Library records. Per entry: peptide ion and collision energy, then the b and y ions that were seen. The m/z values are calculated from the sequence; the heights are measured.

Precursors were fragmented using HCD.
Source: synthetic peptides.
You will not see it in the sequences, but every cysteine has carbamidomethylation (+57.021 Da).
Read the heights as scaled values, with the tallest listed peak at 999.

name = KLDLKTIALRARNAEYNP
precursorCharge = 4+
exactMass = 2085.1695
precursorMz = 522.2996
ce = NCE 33
116.071:999 "y1"
242.186:120 "b2"
357.213:212 "b3"
470.297:57 "b4"
539.634:84 "y14³⁺"
565.341:461 "b15³⁺"
577.328:97 "y15³⁺"
615.671:97 "y16³⁺"
619.695:489 "b16³⁺"
637.834:69 "y11²⁺"
653.365:77 "y17³⁺"
657.709:945 "b17³⁺"
744.900:72 "y13²⁺"
808.947:201 "y14²⁺"
865.489:414 "y15²⁺"
923.003:252 "y16²⁺"

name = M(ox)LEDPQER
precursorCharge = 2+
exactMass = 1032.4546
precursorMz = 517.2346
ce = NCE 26
175.119:57 "y1"
261.127:436 "b2"
265.140:52 "y4²⁺"
304.162:48 "y2"
322.654:5 "y5²⁺"
387.175:7 "y6²⁺"
390.169:264 "b3"
432.220:40 "y3"
443.717:5 "y7²⁺"
505.196:179 "b4"
529.273:999 "y4"
644.300:540 "y5"
730.308:5 "b6"
773.342:993 "y6"
859.350:15 "b7"
886.427:152 "y7"

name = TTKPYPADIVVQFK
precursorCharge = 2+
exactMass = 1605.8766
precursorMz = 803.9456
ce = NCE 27
147.113:15 "y1"
203.103:54 "b2"
294.181:68 "y2"
331.198:105 "b3"
422.240:42 "y3"
428.250:32 "b4"
508.792:47 "y9²⁺"
521.308:66 "y4"
591.314:55 "b5"
620.377:42 "y5"
638.850:97 "y11²⁺"
702.898:377 "y12²⁺"
733.461:55 "y6"
753.422:29 "y13²⁺"
848.488:19 "y7"
1016.578:251 "y9"
1086.583:37 "b10"
1179.641:64 "y10"
1185.651:35 "b11"
1276.694:999 "y11"
1313.710:43 "b12"

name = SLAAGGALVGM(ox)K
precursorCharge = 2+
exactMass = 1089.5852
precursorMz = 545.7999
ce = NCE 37
147.113:538 "y1"
201.123:999 "b2"
272.160:433 "b3"
294.148:74 "y2"
351.170:397 "y3"
450.238:178 "y4"
563.322:83 "y5"
634.359:56 "y6"
691.381:82 "y7"
748.402:249 "y8"
819.439:149 "y9"
890.476:169 "y10"

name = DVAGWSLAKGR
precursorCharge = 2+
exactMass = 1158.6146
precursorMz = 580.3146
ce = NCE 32
175.119:44 "y1"
215.103:576 "b2"
232.140:116 "y2"
272.682:6 "y5²⁺"
286.140:163 "b3"
316.198:78 "y6²⁺"
343.161:190 "b4"
360.235:105 "y3"
409.238:160 "y7²⁺"
431.272:272 "y4"
437.748:405 "y8²⁺"
473.267:882 "y9²⁺"
522.801:120 "y10²⁺"
529.241:61 "b5"
544.357:266 "y5"
616.273:28 "b6"
631.389:999 "y6"
817.468:317 "y7"
874.489:744 "y8"
928.489:30 "b9"
945.526:783 "y9"

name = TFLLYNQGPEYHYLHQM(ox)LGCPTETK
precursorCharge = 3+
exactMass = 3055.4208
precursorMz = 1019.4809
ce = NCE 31
147.113:41 "y1"
248.160:60 "y2"
249.123:999 "b2"
362.207:602 "b3"
475.292:155 "b4"
575.304:387 "y5"
735.334:53 "y6"
792.356:125 "y7"
865.903:60 "y14²⁺"
905.440:47 "y8"
947.435:44 "y15²⁺"
1052.475:40 "y9"
1060.482:139 "y17²⁺"
1088.993:278 "y18²⁺"
1210.044:236 "y20²⁺"
1291.576:226 "y21²⁺"
1317.593:121 "y11"
1348.118:119 "y22²⁺"

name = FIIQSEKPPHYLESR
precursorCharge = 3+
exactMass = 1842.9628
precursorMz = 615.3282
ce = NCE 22
175.119:12 "y1"
261.160:485 "b2"
262.151:118 "y2"
374.244:86 "b3"
499.756:256 "y8²⁺"
502.302:38 "b4"
504.278:31 "y4"
563.804:126 "y9²⁺"
589.322:91 "b10²⁺"
589.334:91 "b5"
628.325:94 "y10²⁺"
667.341:92 "y5"
670.854:16 "b11²⁺"
671.841:543 "y11²⁺"
718.377:32 "b6"
735.870:546 "y12²⁺"
791.917:131 "b13²⁺"
792.412:999 "y13²⁺"
846.472:27 "b7"
848.954:21 "y14²⁺"
901.453:18 "y7"
998.505:78 "y8"

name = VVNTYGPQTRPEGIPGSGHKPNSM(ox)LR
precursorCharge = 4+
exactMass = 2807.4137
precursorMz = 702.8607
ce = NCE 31
175.119:55 "y1"
199.144:516 "b2"
313.187:155 "b3"
367.187:21 "y6²⁺"
414.235:95 "b4"
431.234:66 "y7²⁺"
432.887:55 "y12³⁺"
499.764:41 "y8²⁺"
528.274:33 "y9²⁺"
571.790:26 "y10²⁺"
577.298:21 "b5"
600.301:18 "y11²⁺"
616.988:14 "y17³⁺"
634.320:19 "b6"
636.313:15 "y5"
648.828:517 "y12²⁺"
650.671:38 "y18³⁺"
693.357:14 "y19³⁺"
700.352:11 "b13²⁺"
705.370:10 "y13²⁺"
725.708:297 "y20³⁺"
733.366:572 "y6"
733.880:37 "y14²⁺"
744.715:999 "y21³⁺"
799.069:562 "y22³⁺"
832.752:336 "y23³⁺"
846.928:46 "y16²⁺"
859.431:40 "b8"
861.461:90 "y7"
870.766:859 "y24³⁺"
903.789:55 "y25³⁺"
960.479:14 "b9"
1055.542:14 "y9"
1088.058:23 "y20²⁺"
1116.569:62 "y21²⁺"
1116.580:62 "b10"
1198.100:24 "y22²⁺"
1296.648:42 "y12"

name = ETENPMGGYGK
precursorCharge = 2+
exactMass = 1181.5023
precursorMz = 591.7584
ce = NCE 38
147.113:263 "y1"
204.134:385 "y2"
231.098:134 "b2"
355.171:112 "y7²⁺"
367.198:228 "y3"
424.219:223 "y4"
481.241:739 "y5"
612.281:360 "y6"
709.334:999 "y7"
823.377:160 "y8"
952.419:65 "y9"

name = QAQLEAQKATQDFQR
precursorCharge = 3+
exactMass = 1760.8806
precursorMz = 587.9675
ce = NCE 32
175.119:242 "y1"
200.103:547 "b2"
283.140:110 "y4²⁺"
303.178:89 "y2"
328.162:155 "b3"
347.169:37 "y5²⁺"
433.212:44 "y7²⁺"
441.246:50 "b4"
450.246:500 "y3"
497.259:334 "y8²⁺"
561.289:133 "y9²⁺"
565.273:432 "y4"
570.288:70 "b5"
596.807:595 "y10²⁺"
661.328:714 "y11²⁺"
693.331:413 "y5"
717.870:594 "y12²⁺"
769.384:43 "b7"
781.900:227 "y13²⁺"
794.379:875 "y6"
794.392:875 "b14²⁺"
817.418:189 "y14²⁺"
865.416:999 "y7"
993.511:398 "y8"
1121.570:60 "y9"
1192.607:57 "y10"
1321.650:39 "y11"

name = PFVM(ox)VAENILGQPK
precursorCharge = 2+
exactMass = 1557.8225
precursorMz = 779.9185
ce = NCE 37
147.113:316 "y1"
244.166:999 "y2"
245.128:817 "b2"
344.197:357 "b3"
429.246:203 "y4"
491.232:316 "b4"
542.330:125 "y5"
590.301:95 "b5"
769.457:71 "y7"
790.380:81 "b7"
898.499:112 "y8"
904.423:120 "b8"
969.536:281 "y9"
1017.507:66 "b9"
1068.605:175 "y10"

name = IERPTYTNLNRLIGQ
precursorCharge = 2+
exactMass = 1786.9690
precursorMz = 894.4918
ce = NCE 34
147.076:152 "y1"
204.098:283 "y2"
243.134:260 "b2"
317.182:69 "y3"
399.235:999 "b3"
430.266:28 "y4"
431.227:11 "b7²⁺"
488.248:57 "b8²⁺"
496.288:10 "b4"
544.790:48 "b9²⁺"
586.367:53 "y5"
597.336:44 "b5"
601.812:28 "b10²⁺"
679.862:398 "b11²⁺"
695.378:83 "y12²⁺"
700.410:100 "y6"
736.404:86 "b12²⁺"
760.399:79 "b6"
773.428:608 "y13²⁺"
792.946:78 "b13²⁺"
813.494:79 "y7"
821.457:230 "b14²⁺"
837.950:55 "y14²⁺"
861.446:70 "b7"
927.537:117 "y8"
975.489:137 "b8"
1028.585:173 "y9"
1088.573:98 "b9"
1191.648:121 "y10"
1202.616:70 "b10"
1292.696:70 "y11"
1389.749:885 "y12"

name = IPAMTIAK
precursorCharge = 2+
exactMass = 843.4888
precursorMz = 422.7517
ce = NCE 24
147.113:15 "y1"
211.144:26 "b2"
218.150:10 "y2"
282.181:3 "b3"
331.234:5 "y3"
366.210:999 "y7²⁺"
413.222:1 "b4"
432.282:16 "y4"
514.269:12 "b5"
563.322:52 "y5"
627.353:1 "b6"
634.359:156 "y6"
698.391:2 "b7"
731.412:276 "y7"